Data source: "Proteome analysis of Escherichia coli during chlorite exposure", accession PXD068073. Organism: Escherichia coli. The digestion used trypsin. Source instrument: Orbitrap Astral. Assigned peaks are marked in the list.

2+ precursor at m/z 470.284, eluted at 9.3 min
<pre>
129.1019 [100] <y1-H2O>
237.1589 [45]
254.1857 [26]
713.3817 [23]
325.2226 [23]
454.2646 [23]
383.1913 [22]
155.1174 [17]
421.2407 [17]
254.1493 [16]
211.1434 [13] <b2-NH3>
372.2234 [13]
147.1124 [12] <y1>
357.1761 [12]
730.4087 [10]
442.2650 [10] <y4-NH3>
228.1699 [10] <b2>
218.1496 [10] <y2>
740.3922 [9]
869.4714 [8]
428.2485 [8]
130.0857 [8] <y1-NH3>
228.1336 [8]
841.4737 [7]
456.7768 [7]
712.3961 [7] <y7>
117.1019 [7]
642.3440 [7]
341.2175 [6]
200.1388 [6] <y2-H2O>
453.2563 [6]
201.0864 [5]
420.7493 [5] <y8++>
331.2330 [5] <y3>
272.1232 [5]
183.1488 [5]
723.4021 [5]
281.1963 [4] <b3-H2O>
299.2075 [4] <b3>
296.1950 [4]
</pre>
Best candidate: VKAE(-h2o)AQIAK, probability 75%; else another sequence or form, probability 25%
Measured neutral mass: 938.553 Da